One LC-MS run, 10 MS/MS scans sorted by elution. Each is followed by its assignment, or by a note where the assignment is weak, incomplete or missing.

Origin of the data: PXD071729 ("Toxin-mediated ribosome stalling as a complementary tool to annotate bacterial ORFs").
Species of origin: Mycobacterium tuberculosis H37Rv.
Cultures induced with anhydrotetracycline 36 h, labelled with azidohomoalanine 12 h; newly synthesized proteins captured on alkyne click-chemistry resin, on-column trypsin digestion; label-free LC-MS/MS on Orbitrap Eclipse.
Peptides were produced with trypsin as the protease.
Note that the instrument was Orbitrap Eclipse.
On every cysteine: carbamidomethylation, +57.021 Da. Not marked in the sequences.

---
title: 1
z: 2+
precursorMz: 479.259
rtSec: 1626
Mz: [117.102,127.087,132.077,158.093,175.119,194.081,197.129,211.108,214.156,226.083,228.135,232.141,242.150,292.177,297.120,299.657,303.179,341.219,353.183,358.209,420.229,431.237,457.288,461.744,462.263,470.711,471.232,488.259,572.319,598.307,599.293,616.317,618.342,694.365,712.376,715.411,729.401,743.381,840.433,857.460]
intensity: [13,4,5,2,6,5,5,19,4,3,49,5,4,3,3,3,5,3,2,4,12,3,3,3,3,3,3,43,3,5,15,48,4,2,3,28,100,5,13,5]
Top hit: NQPGVVSTR (90%)
Theoretical neutral mass: 956.5039 Da | Cleavages seen: 3 of 8 | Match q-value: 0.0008
Fragment annotation:
m/z 715.411: y7
m/z 175.119: y1
m/z 358.209: y7(2+)
m/z 226.083: b2-17
m/z 462.263: y4
m/z 158.093: y1-17
Another precursor seems to contribute: VQIQGQAGR (2+, m/z 478.77): b2 228.135, y2 232.141, y3 303.179, b3 341.219, y4 431.237, y5 488.259, y6 616.317, y7 729.401, y8 857.460

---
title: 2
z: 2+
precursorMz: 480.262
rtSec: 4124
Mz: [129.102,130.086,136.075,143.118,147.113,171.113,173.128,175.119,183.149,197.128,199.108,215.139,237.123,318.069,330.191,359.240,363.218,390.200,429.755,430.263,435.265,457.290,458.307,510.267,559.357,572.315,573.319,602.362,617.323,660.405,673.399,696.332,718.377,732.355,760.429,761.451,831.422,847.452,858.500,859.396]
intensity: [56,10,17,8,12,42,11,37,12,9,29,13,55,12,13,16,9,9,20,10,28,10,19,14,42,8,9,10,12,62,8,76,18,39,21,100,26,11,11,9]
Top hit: KVDVQNEK (90%)
Theoretical neutral mass: 958.5084 Da | Cleavages seen: 5 of 7 | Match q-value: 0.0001
Fragment annotation:
m/z 129.102: y1-18
m/z 732.355: y6
m/z 831.422: y7
m/z 147.113: y1
m/z 617.323: y5
m/z 130.086: y1-17
m/z 390.200: y3
Another precursor seems to contribute: TPTTTVAIR (2+, m/z 480.28): y1 175.119, b2 199.108, y3 359.240, y4 458.307, y5 559.357, y6 660.405, y7 761.451, y8 858.500

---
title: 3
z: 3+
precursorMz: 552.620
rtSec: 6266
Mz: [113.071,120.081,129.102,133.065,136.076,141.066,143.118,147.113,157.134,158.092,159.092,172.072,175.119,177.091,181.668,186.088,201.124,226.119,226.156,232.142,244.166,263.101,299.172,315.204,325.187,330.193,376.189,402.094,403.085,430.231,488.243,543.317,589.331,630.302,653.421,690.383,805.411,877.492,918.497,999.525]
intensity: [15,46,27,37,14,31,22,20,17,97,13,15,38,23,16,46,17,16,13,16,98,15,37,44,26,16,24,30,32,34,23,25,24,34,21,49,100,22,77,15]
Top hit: AVQTDAEVVLPWDGR (90%)
Theoretical neutral mass: 1654.8315 Da | Cleavages seen: 4 of 14 | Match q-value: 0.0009
Fragment annotation:
m/z 158.092: y1-17
m/z 175.119: y1
m/z 299.172: b3
m/z 630.302: y5
m/z 143.118: a2
m/z 232.142: y2
m/z 159.092: imm. W
Another precursor seems to contribute: NALDFLDAPK (2+, m/z 552.29): y1 147.113, b2 186.088, y2 244.166, y3 315.204, y4 430.231, y5 543.317, y6 690.383, y7 805.411, y8 918.497

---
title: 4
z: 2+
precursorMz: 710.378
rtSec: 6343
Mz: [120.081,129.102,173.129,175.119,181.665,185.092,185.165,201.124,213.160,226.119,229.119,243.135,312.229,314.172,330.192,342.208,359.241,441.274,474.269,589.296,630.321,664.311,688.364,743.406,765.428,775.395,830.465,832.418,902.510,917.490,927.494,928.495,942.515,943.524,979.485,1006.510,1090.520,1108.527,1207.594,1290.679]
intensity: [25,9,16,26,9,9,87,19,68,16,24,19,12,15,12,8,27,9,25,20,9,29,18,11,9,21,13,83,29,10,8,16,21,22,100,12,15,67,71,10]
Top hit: IVVEFGSVDDLAR (99%)
Theoretical neutral mass: 1418.7405 Da | Cleavages seen: 10 of 12 | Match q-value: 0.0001
Fragment annotation:
m/z 979.485: y9
m/z 185.165: a2
m/z 832.418: y8
m/z 1207.594: y11
m/z 213.160: b2
m/z 1108.527: y10
m/z 359.241: y3
m/z 175.119: y1
m/z 474.269: y4
m/z 120.081: imm. F
m/z 229.119: internal VE
m/z 775.395: y7
m/z 589.296: y5
m/z 201.124: internal VE-28
m/z 688.364: y6
m/z 1090.520: y10-18
m/z 312.229: b3
m/z 441.274: b4

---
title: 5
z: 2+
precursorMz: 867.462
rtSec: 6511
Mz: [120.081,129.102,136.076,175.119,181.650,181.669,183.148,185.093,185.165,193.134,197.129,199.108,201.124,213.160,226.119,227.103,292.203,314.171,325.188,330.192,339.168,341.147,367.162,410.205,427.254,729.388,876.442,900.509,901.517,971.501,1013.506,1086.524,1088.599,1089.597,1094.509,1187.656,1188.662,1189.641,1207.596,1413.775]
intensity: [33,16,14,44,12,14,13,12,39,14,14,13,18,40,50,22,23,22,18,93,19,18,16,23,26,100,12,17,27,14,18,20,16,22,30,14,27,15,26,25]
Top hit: LVVDVLSYDPETVQR at M+1 (90%)
Theoretical neutral mass: 1731.9043 Da | Cleavages seen: 6 of 14
Fragment annotation:
m/z 729.388: y6
m/z 175.119: y1
m/z 213.160: b2
m/z 185.165: a2
m/z 1094.509: y9
m/z 427.254: b4
m/z 1207.596: y10
m/z 314.171: internal VVD
m/z 136.076: imm. Y

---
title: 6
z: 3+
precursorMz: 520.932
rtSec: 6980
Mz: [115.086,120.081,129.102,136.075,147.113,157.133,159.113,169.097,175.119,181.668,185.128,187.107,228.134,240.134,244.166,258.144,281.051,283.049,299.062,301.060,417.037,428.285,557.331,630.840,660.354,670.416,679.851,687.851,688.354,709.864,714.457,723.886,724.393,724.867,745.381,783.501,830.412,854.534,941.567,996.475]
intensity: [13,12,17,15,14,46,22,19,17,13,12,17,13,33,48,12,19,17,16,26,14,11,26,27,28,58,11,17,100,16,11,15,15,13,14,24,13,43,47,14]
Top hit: AAALTHWVDTGGYAK (90%)
Theoretical neutral mass: 1559.7732 Da | Cleavages seen: 4 of 14 | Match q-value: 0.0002
Fragment annotation:
m/z 129.102: y1-18
m/z 709.864: y13(2+)
m/z 136.075: imm. Y
m/z 996.475: y9
m/z 147.113: y1
m/z 745.381: y14(2+)
m/z 115.086: a2
Another precursor seems to contribute: VSALLEALPK (2+, m/z 520.82): b2 187.107, y2 244.166, b3 258.144, y4 428.285, y5 557.331, y6 670.416, y7 783.501, y8 854.534, y9 941.567

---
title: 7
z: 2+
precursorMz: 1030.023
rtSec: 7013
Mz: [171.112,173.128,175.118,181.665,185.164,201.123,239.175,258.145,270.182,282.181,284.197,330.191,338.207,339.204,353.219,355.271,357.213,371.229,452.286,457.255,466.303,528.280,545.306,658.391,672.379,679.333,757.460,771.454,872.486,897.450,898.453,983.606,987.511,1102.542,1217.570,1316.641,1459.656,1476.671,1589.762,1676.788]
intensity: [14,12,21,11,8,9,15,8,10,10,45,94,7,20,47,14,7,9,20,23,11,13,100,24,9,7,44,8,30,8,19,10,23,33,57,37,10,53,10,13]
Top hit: IGLVSICVDDDDVLPTATR (99%)
Theoretical neutral mass: 2058.0303 Da | Cleavages seen: 14 of 18 | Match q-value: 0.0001
Fragment annotation:
m/z 545.306: y5
m/z 1217.570: y11
m/z 1476.671: y13
m/z 284.197: b3
m/z 757.460: y7
m/z 1316.641: y12
m/z 1102.542: y10
m/z 872.486: y8
m/z 658.391: y6
m/z 987.511: y9
m/z 175.118: y1
m/z 452.286: b5-18
m/z 171.112: b2
m/z 528.280: y5-17
m/z 1676.788: y15
m/z 173.128: internal SI-28
m/z 1589.762: y14
m/z 270.182: internal GLV
m/z 1459.656: y13-17
m/z 201.123: internal SI
m/z 357.213: internal GLVS

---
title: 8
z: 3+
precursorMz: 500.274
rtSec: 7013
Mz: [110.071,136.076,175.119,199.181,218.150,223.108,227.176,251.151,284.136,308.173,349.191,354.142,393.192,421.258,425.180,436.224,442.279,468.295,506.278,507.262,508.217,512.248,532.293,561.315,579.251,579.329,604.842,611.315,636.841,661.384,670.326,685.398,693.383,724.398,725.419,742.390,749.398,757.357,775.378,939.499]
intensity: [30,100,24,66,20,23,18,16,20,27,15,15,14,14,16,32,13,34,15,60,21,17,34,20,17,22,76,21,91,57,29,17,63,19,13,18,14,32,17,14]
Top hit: LISEHAVATALAM[Oxidation]R (90%)
Theoretical neutral mass: 1497.7973 Da | Cleavages seen: 5 of 13 | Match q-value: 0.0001
Fragment annotation:
m/z 199.181: a2
m/z 110.071: imm. H
m/z 175.119: y1
m/z 227.176: b2
m/z 685.398: y7-64
m/z 506.278: y4
m/z 393.192: y3
m/z 749.398: y7
m/z 442.279: y4-64
Another precursor seems to contribute: GIHISAYSYASMAK (3+, m/z 500.25): y2 218.150, b3 308.173, y3 349.191, b4 421.258, y4 436.224, y5 507.262, b6 579.329, y6 670.326, b7 742.390, y7 757.357

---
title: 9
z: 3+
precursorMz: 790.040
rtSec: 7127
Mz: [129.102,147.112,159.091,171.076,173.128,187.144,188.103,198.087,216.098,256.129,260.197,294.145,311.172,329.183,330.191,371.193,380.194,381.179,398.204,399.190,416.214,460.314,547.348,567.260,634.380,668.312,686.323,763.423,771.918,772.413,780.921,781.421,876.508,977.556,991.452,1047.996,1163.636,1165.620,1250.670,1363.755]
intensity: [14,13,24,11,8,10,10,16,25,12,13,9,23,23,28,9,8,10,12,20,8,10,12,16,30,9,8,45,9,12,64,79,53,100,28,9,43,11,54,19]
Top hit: ATTIGDEDRNFAGSCYVHVQK (60%)
Fragment annotation:
m/z 991.452: y17(2+)
m/z 129.102: y1-18
m/z 147.112: y1
m/z 256.129: b3-18
m/z 1047.996: y18(2+)
Another precursor seems to contribute: QSLSWTLESSSLLK (2+, m/z 789.92): b2 216.098, y2 260.197, b3 329.183, b4 416.214, y4 460.314, y5 547.348, y6 634.380, y7 763.423, y8 876.508, y9 977.556, y10 1163.636, y11 1250.670, y12 1363.755

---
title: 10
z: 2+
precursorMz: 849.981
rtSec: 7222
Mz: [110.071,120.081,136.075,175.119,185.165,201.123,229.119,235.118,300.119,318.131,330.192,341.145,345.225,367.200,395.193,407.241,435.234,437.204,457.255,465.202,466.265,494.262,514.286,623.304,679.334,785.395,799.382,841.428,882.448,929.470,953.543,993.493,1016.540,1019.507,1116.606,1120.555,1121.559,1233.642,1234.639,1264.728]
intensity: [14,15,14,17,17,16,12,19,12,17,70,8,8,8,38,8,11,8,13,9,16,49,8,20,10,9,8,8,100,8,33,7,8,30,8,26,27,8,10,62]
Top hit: ISPHPTIPLAPTVAER (90%)
Theoretical neutral mass: 1697.9465 Da | Cleavages seen: 4 of 15 | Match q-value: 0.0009
Fragment annotation:
m/z 1264.728: y12
m/z 953.543: y9
m/z 175.119: y1
m/z 201.123: b2
m/z 110.071: imm. H
m/z 435.234: b4
m/z 407.241: a4